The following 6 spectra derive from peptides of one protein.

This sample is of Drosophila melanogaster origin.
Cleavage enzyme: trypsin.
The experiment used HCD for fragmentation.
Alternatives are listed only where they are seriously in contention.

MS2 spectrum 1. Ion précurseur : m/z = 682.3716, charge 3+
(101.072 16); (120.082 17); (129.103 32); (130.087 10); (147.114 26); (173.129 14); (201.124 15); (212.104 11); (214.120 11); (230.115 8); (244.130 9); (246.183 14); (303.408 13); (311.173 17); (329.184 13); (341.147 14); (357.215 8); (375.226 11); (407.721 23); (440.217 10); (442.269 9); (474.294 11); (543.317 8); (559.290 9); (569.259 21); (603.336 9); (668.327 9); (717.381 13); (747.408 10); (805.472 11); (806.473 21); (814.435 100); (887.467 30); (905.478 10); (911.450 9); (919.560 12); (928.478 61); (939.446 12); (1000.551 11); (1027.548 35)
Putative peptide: VTQLTGFGTIVNPNEVEVK
Estimated confidence: secure
Fragment assignments: 147.114 = y1; 246.183 = y2; 375.226 = y3; 474.294 = y4; 603.336 = y5; 717.381 = y6; 814.435 = y7; 407.721 = y7^2; 928.478 = y8; 1027.548 = y9; 201.124 = b2; 329.184 = b3; 442.269 = b4; 543.317 = b5; 747.408 = b7; 905.478 = b9; 129.103 = y1-H2O; 130.087 = y1-NH3; 357.215 = y3-H2O; 911.450 = y8-NH3; 311.173 = b3-H2O; 887.467 = b9-H2O; 1000.551 = b10-H2O; 173.129 = a2; 212.104 = int NP; 214.120 = int VN; 230.115 = int TQ; 341.147 = int PNE; 440.217 = int PNEV; 569.259 = int PNEVE; 668.327 = int PNEVEV; 101.072 = immonium Q; 120.082 = immonium F

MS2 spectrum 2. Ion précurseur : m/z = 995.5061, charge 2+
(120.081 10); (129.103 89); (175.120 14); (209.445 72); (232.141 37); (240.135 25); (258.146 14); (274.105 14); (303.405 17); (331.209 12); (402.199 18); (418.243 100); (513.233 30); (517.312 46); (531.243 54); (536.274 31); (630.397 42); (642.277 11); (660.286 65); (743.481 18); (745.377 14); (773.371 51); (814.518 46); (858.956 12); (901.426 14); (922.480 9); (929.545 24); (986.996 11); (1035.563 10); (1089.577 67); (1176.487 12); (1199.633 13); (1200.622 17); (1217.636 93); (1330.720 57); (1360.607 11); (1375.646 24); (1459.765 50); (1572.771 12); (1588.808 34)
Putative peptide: SGEKEEIQC[Carbamidomethyl]DALLVSVGR
Estimated confidence: secure
Fragment assignments: 175.120 = y1; 232.141 = y2; 331.209 = y3; 418.243 = y4; 517.312 = y5; 630.397 = y6; 743.481 = y7; 814.518 = y8; 929.545 = y9; 1089.577 = y10; 1217.636 = y11; 1330.720 = y12; 1459.765 = y13; 1588.808 = y14; 858.956 = y15^2; 274.105 = b3; 402.199 = b4; 531.243 = b5; 660.286 = b6; 773.371 = b7; 901.426 = b8; 1176.487 = b10; 1360.607 = b12; 1572.771 = b14; 1199.633 = y11-H2O; 513.233 = b5-H2O; 642.277 = b6-H2O; 745.377 = a7; 986.996 = p-NH3^2; 240.135 = int EK-H2O; 258.146 = int EK

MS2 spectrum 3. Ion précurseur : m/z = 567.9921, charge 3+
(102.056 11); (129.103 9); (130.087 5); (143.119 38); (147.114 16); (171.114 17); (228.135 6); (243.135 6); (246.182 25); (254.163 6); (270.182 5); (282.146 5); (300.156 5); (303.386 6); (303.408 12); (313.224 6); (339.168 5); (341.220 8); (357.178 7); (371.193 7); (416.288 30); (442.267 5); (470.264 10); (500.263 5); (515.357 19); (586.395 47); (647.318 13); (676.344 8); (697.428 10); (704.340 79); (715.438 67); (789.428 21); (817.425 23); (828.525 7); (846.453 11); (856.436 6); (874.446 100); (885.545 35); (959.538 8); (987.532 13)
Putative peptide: RPYTEGLGLEAVGIVK
Estimated confidence: secure
Fragment assignments: 147.114 = y1; 246.182 = y2; 416.288 = y4; 515.357 = y5; 586.395 = y6; 715.438 = y7; 828.525 = y8; 885.545 = y9; 254.163 = b2; 647.318 = b5; 704.340 = b6; 817.425 = b7; 874.446 = b8; 987.532 = b9; 129.103 = y1-H2O; 130.087 = y1-NH3; 697.428 = y7-H2O; 500.263 = b4-H2O; 856.436 = b8-H2O; 676.344 = a6; 789.428 = a7; 846.453 = a8; 959.538 = a9; 143.119 = int GL-CO; 171.114 = int GL; 228.135 = int GLG; 243.135 = int LE; 270.182 = int VGI; 282.146 = int EGL-H2O; 300.156 = int EGL; 341.220 = int GLGL; 357.178 = int EGLG; 371.193 = int GLEA; 102.056 = immonium E

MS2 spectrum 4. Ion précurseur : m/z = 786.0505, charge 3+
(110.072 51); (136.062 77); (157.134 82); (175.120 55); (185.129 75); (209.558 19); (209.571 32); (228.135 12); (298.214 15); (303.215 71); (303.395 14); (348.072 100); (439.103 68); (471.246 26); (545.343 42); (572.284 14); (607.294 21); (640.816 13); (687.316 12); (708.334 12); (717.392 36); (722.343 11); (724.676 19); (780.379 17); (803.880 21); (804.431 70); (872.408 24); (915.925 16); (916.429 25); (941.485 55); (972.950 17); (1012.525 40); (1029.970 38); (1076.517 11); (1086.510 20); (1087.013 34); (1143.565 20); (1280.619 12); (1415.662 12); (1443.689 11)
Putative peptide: ALLNNSHYYHMAHSGDLEKR
Estimated confidence: secure
Fragment assignments: 175.120 = y1; 303.215 = y2; 545.343 = y4; 717.392 = y6; 804.431 = y7; 941.485 = y8; 471.246 = y8^2; 1012.525 = y9; 1143.565 = y10; 572.284 = y10^2; 1280.619 = y11; 640.816 = y11^2; 1443.689 = y12; 722.343 = y12^2; 803.880 = y13^2; 872.408 = y14^2; 915.925 = y15^2; 972.950 = y16^2; 1029.970 = y17^2; 1086.510 = y18^2; 724.676 = y18^3; 185.129 = b2; 298.214 = b3; 1076.517 = b9; 607.294 = b10^2; 1415.662 = b12; 708.334 = b12^2; 157.134 = a2; 780.379 = p-NH3^3; 228.135 = int LN; 110.072 = immonium H; 916.429 = y15^2 iso1; 1087.013 = y18^2 iso1

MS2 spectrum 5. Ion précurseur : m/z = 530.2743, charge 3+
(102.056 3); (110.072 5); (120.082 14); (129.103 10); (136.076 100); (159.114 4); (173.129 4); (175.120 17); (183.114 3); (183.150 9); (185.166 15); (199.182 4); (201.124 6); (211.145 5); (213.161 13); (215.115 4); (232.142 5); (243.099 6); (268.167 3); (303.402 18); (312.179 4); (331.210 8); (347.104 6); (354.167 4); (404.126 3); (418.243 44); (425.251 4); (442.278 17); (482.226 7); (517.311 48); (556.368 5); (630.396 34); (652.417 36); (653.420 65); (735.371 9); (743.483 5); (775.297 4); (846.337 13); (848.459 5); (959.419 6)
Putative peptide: EEIQC[Carbamidomethyl]DALLVSVGR
Estimated confidence: secure
Fragment assignments: 175.120 = y1; 232.142 = y2; 331.210 = y3; 418.243 = y4; 517.311 = y5; 630.396 = y6; 743.483 = y7; 775.297 = b6; 846.337 = b7; 959.419 = b8; 215.115 = y2-NH3; 354.167 = b3-H2O; 482.226 = b4-H2O; 102.056 = a1; 347.104 = int C[Carbamidomethyl]DA; 404.126 = int QC[Carbamidomethyl]D

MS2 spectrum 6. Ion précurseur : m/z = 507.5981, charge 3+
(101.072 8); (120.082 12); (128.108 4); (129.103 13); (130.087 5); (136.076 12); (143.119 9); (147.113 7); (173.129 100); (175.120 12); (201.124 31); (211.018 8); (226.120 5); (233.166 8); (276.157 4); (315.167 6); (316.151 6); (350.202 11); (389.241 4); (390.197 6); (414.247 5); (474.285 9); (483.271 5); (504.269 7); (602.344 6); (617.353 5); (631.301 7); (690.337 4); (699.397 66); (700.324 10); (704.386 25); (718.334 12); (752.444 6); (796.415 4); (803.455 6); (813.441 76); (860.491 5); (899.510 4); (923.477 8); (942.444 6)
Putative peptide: RGISC[Carbamidomethyl]GSVSLDLEK
Estimated confidence: secure
Fragment assignments: 147.113 = y1; 276.157 = y2; 389.241 = y3; 504.269 = y4; 617.353 = y5; 704.386 = y6; 803.455 = y7; 414.247 = b4; 631.301 = b6; 316.151 = b6^2; 718.334 = b7; 129.103 = y1-H2O; 130.087 = y1-NH3; 700.324 = b7-H2O; 690.337 = a7
Apparently also in the isolation window: TVNPQWLR (2+, m/z 507.28): 175.120 = y1; 201.124 = b2; 315.167 = b3; 474.285 = y3; 602.344 = y4; 699.397 = y5; 813.441 = y6

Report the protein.
Dihydrolipoyl dehydrogenase (Dld, Q9VVL7).

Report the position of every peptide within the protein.
ALLNNSHYYHMAHSGDLEKR (86-105), RGISCGSVSLDLEK (105-118), VTQLTGFGTIVNPNEVEVK (143-161), SGEKEEIQCDALLVSVGR (293-310), EEIQCDALLVSVGR (297-310), RPYTEGLGLEAVGIVK (311-326).

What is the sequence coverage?
86/504 residues (17%).